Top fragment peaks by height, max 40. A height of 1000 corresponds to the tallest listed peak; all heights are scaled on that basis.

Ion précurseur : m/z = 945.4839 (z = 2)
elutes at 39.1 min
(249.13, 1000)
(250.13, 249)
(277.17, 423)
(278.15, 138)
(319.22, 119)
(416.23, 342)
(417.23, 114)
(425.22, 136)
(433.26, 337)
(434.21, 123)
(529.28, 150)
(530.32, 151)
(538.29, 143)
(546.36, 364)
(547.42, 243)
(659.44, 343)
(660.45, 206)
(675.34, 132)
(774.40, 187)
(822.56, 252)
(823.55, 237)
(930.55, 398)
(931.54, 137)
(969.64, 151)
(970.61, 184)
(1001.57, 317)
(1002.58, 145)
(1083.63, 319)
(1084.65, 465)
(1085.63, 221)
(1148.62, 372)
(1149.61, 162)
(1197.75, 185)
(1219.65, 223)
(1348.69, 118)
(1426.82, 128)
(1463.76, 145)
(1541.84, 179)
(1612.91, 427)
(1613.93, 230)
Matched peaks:
mz,ion
530.32,y4
659.44,y5
774.40,y6
930.55,y8
931.54,y8 13C
1001.57,y9
1002.58,y9 13C
1148.62,y10
1149.61,y10 13C
1219.65,y11
1348.69,y12
1463.76,y13
Proposed peptide: ILSLDEAFAGVDEQNIR (0.50); IISLDEAFAGVDEQNIR (0.50)
Precursor neutral mass: 1888.953 Da

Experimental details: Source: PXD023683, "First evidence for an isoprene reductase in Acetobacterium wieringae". An anaerobic enrichment culture dominated by Acetobacterium wieringae (with a minor Comamonas sp.) was grown on H2/bicarbonate with or without isoprene to find proteins involved in isoprene reduction to methylbutene. Label-free comparative metaproteomics of replicate cultures from both conditions was combined with metagenome-assembled genomes. Conditions of this sample: organism: enrichment culture (Acetobacterium wieringae and Comamonas sp.); material: cells; medium: H2/bicarbonate minimal medium; treatment: isoprene; time: 10 days. The protein sample was treated with trypsin for digestion. MS/MS on Orbitrap Fusion Lumos, fragmentation by HCD. Fragments were measured at unit resolution, so match them within 0.5 m/z.